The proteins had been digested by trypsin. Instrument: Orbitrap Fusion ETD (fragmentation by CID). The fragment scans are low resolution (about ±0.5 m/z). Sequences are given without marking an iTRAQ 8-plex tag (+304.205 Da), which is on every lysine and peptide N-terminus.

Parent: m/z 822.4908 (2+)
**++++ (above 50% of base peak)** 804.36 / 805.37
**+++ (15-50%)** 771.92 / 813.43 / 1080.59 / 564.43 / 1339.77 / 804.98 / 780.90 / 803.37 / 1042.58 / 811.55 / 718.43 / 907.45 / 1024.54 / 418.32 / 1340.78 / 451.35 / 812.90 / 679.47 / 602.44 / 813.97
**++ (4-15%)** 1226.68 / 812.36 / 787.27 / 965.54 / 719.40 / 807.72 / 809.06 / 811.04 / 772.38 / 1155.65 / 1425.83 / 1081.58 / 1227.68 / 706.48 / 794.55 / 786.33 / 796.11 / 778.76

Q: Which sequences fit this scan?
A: {"LAIFTDDIK": "99%"}

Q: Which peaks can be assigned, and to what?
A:
b(1)	418.32
y(1)	451.35
y(2)	564.43
b(3)	602.44
y(3)	679.47
y(4)	794.55
precursor-H2O++	813.43
b(6)	965.54
y(6)-H2O	1024.54
y(6)	1042.58
b(7)	1080.59
b(7) isotope	1081.58
y(7)	1155.65
y(8)	1226.68
y(8) isotope	1227.68

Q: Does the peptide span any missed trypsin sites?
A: Count: 0.

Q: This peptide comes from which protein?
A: Syntaxin-1B (STX1B, P61266), residues 173 to 181.

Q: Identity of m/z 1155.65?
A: What appears at m/z 1155.65 is y(7), namely the last 7 residues (IFTDDIK), charge 1+.